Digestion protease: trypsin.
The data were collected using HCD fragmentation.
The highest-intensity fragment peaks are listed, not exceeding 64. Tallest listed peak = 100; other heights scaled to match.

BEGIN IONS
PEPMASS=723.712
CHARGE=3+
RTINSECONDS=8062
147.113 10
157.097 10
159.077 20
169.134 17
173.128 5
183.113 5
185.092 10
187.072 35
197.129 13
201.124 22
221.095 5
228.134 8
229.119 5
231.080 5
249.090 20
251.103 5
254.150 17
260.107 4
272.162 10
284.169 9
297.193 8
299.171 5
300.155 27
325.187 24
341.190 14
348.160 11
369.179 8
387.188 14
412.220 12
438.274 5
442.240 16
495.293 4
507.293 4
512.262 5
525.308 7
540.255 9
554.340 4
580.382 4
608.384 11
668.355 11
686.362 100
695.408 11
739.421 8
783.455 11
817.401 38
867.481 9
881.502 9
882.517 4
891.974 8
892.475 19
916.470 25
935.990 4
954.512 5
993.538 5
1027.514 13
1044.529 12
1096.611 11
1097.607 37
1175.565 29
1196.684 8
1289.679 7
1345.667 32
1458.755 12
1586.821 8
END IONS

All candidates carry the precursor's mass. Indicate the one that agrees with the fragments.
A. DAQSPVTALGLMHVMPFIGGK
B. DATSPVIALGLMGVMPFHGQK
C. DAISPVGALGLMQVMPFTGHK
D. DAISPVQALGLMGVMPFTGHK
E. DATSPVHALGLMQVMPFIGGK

Selected: C, DAISPVGALGLMQVMPFTGHK.

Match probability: 0.99
Fragment ions:
y6+ 686.362
y7+ 817.401
b2+ 187.072
y12+ 1345.667
y10+ 1175.565
b3+ 300.155
y8+ 916.470
internal-PVGA 325.187
internal-IS 201.124
a2+ 159.077
internal-PV-CO 169.134
internal-PVG 254.150
y4+ 442.240
b4+ 387.188
y3+ 341.190
internal-PV 197.129
y9+ 1044.529
y13+ 1458.755
y6-H2O+ 668.355
internal-SP 185.092
a3+ 272.162
y1+ 147.113
internal-VG 157.097
internal-PFTGH 540.255
y2+ 284.169
y17++ 891.974
y15+ 1586.821
internal-QV 228.134
b4-H2O+ 369.179
internal-GALG 299.171
internal-IS-H2O 183.113
internal-PVGAL 438.274
internal-IS-CO 173.128
internal-MQ 260.107
internal-PVGALG 495.293